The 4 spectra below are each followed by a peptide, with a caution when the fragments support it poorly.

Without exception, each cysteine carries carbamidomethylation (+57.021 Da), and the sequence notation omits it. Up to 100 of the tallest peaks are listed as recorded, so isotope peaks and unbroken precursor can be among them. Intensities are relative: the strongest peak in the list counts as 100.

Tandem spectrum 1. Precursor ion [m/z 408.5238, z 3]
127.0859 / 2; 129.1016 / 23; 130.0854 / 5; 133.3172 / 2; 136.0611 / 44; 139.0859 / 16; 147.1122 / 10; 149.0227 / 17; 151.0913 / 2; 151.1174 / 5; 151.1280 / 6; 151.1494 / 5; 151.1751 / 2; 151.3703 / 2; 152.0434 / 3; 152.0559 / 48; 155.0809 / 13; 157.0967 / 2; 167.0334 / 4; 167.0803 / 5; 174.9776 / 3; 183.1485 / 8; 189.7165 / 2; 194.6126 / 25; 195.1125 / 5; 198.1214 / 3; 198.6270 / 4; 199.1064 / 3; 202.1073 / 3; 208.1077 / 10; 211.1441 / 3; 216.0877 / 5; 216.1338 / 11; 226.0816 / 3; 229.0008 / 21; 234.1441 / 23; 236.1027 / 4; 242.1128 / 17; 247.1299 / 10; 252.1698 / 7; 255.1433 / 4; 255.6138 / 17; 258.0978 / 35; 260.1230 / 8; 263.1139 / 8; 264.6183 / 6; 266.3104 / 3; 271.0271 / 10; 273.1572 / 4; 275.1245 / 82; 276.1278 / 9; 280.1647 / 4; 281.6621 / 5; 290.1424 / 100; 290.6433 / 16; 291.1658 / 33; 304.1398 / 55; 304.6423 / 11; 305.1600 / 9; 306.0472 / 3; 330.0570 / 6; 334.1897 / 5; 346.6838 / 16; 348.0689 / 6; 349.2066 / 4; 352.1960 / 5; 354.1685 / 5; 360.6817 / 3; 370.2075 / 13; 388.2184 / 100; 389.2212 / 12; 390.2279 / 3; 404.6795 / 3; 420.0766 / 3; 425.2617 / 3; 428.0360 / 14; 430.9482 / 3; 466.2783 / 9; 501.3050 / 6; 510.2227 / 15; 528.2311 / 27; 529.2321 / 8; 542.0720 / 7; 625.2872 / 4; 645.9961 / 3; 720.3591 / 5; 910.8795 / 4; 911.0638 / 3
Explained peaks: y1-H2O at 129.1016, y1-NH3 at 130.0854, y1 at 147.1122, y4^2 at 194.6126, y4^2 isotope at 195.1125, y2-H2O at 216.1338, y2 at 234.1441, int. PGS at 242.1128, a2 at 247.1299, b5-H3PO4^2 at 264.6183, y3-H2O at 273.1572, b2 at 275.1245, b2 isotope at 276.1278, y3 at 291.1658, y7-H3PO4^2 at 334.1897, b3-H2O at 354.1685, y4-H2O at 370.2075, y4 at 388.2184, y4 isotope at 389.2212, y4 2nd isotope at 390.2279, y5 at 501.3050, b5-H3PO4 at 528.2311, b5-H3PO4 isotope at 529.2321, b6-H3PO4 at 625.2872
ID: HHPSS[Phospho]PLPGSK, 80%; else HHPS[Phospho]SPLPGSK, 15%
Species: Homo sapiens

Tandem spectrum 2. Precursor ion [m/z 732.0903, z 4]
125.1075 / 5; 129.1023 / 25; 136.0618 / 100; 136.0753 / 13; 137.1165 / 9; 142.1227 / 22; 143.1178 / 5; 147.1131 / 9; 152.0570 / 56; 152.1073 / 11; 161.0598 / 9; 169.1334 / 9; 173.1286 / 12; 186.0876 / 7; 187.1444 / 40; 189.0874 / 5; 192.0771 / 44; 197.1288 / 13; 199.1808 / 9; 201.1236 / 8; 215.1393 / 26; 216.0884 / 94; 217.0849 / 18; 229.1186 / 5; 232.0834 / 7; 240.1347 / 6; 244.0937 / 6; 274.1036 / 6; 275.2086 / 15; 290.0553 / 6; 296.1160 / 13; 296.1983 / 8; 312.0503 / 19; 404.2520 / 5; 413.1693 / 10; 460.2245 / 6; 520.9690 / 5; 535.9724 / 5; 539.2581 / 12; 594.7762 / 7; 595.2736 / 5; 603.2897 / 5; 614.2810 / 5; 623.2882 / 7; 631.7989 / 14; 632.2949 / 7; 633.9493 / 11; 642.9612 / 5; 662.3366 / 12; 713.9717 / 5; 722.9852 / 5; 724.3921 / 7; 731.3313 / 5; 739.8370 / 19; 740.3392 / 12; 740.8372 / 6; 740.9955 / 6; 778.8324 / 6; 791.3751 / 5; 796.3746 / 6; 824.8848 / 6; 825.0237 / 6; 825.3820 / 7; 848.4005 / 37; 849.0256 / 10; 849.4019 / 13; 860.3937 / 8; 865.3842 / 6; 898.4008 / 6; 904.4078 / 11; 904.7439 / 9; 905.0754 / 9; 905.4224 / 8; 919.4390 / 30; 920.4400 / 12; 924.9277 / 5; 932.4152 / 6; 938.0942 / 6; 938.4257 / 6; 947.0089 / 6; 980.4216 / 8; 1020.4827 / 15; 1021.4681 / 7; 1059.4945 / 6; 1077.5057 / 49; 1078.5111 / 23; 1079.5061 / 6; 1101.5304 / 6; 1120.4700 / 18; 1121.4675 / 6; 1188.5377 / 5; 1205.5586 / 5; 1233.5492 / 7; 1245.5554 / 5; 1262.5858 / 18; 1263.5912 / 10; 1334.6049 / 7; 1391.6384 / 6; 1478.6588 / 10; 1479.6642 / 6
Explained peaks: y1-H2O at 129.1023, y1 at 147.1131, a2 at 187.1444, b2-H2O at 197.1288, b2 at 215.1393, int. SEG at 274.1036, y2 at 275.2086, b3-H2O at 296.1983, y3 at 404.2520, y8^2 at 460.2245, b9^2 at 539.2581, b10-H2O^2 at 594.7762, b10-H2O^2 isotope at 595.2736, y11^2 at 603.2897, y12-NH3^2 at 623.2882, y12^2 at 631.7989, y12^2 isotope at 632.2949, y5 at 662.3366, y14^2 at 739.8370, y14^2 isotope at 740.3392, y14^2 2nd isotope at 740.8372, y6 at 791.3751, y15^2 at 796.3746, y16^2 at 824.8848, y16^2 isotope at 825.3820, y7 at 848.4005, y7 isotope at 849.4019, y17^2 at 860.3937, y25^3 at 904.4078, y25^3 isotope at 904.7439, y25^3 2nd isotope at 905.0754, y25^3 3rd isotope at 905.4224, y8 at 919.4390, y8 isotope at 920.4400, b17^2 at 924.9277, b8-NH3 at 932.4152, y26^3 at 938.0942, y26^3 isotope at 938.4257, y9 at 1020.4827, b9-H2O at 1059.4945, b9 at 1077.5057, b9 isotope at 1078.5111, b9 2nd isotope at 1079.5061, y21^2 at 1101.5304, b10-H2O at 1188.5377, y11 at 1205.5586, y23-NH3^2 at 1233.5492, y12-NH3 at 1245.5554, y12 at 1262.5858, y12 isotope at 1263.5912, b12 at 1334.6049, y13 at 1391.6384, y14 at 1478.6588, y14 isotope at 1479.6642
ID: LTVENS[Phospho]PKQEAGISEGQGTAGEEEEKK, 98%
Precursor error: +1.1 ppm; Species: Homo sapiens; Residues whose order the peaks leave open: V3-S6, P7-Q9

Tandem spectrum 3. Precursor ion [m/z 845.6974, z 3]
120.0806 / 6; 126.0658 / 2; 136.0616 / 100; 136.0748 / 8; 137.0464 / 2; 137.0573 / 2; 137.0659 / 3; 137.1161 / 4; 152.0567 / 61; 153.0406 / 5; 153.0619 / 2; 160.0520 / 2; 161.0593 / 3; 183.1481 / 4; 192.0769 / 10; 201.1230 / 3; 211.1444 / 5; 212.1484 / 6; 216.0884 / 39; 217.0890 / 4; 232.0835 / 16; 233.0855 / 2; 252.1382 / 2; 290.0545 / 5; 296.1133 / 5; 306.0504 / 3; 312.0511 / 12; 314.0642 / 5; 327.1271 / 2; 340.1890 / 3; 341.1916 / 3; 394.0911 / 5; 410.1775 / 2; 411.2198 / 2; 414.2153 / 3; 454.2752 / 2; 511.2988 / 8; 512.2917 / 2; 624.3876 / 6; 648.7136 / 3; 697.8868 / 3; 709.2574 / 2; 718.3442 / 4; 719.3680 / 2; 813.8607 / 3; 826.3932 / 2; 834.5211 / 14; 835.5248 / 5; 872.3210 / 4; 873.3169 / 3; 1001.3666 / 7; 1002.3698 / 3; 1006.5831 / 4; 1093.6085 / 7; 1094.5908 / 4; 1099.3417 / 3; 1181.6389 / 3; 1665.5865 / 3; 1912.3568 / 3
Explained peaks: nothing assigned
ID: not identified

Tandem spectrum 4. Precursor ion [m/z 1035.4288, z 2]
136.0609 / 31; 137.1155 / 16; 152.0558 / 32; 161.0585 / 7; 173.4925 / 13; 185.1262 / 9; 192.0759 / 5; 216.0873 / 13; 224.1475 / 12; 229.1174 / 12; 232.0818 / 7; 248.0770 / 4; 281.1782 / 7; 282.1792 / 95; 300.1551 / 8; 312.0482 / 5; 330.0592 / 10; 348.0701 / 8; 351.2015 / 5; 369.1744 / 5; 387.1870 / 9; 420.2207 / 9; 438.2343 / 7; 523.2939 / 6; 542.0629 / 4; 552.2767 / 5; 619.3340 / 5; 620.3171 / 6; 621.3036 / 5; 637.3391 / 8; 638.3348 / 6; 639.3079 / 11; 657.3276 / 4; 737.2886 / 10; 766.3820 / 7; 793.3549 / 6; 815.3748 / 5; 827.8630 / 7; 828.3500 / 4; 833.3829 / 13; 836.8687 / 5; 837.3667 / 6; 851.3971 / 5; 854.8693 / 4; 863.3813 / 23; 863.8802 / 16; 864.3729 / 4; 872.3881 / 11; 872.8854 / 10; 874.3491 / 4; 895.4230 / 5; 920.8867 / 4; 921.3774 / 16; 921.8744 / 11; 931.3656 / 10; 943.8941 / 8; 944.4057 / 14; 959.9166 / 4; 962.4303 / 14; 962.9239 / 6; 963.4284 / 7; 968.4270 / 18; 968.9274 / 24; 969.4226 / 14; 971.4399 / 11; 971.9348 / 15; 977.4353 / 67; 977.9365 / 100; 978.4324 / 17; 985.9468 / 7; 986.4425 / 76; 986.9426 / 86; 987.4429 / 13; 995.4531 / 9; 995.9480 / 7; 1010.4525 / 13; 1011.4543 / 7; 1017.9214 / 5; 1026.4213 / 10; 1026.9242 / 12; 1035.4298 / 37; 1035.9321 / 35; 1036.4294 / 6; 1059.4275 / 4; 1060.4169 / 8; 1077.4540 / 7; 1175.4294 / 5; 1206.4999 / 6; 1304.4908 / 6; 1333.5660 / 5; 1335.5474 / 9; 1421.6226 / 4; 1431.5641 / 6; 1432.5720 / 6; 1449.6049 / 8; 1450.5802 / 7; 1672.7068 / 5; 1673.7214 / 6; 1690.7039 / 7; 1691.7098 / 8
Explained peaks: y1 at 185.1262, int. SK[Label:13C(6)15N(2)] at 224.1475, b2 at 229.1174, y2 at 282.1792, b3 at 300.1551, y3-H3PO4 at 351.2015, b4-H2O at 369.1744, b4 at 387.1870, y4-H3PO4 at 438.2343, b5 at 523.2939, y5-H3PO4 at 552.2767, b6-H2O at 619.3340, b6-NH3 at 620.3171, b6 at 637.3391, b6 isotope at 638.3348, y6-H3PO4 at 639.3079, y6 at 737.2886, b7 at 766.3820, y14-H3PO4^2 at 793.3549, y8-H3PO4 at 833.3829, y15-H3PO4^2 at 836.8687, y15-H3PO4^2 isotope at 837.3667, y16-H3PO4^2 at 872.3881, y16-H3PO4^2 isotope at 872.8854, y7 at 874.3491, b8 at 895.4230, y16^2 at 921.3774, y16^2 isotope at 921.8744, y8 at 931.3656, y9-H3PO4 at 962.4303, y9-H3PO4 isotope at 963.4284, p-H3PO4^2 at 986.4425, p-H3PO4^2 isotope at 986.9426, p-H3PO4^2 2nd isotope at 987.4429, b9 at 1010.4525, b9 isotope at 1011.4543, p-H2O^2 at 1026.4213, p-H2O^2 isotope at 1026.9242, p^2 at 1035.4298, p^2 isotope at 1035.9321, p^2 2nd isotope at 1036.4294, y9 at 1060.4169, y10-H3PO4 at 1077.4540, y10 at 1175.4294, y11-H3PO4 at 1206.4999, y11 at 1304.4908, b12 at 1333.5660, y12-H3PO4 at 1335.5474, y13-H3PO4 at 1449.6049, y15-H3PO4 at 1672.7068, y15-H3PO4 isotope at 1673.7214, b16-H3PO4 at 1690.7039, b16-H3PO4 isotope at 1691.7098
ID: IDASK[Label:13C(6)15N(2)]NEEDEGHSNSS[Phospho]PR[Label:13C(6)15N(4)], 98%
Precursor error: -1.1 ppm; Species: Homo sapiens; Residues whose order the peaks leave open: I1-D2, S13-S16

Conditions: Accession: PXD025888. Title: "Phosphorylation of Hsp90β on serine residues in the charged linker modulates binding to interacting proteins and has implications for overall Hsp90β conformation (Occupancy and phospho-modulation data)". Species sampled: Homo sapiens. MS instrument: Orbitrap Fusion.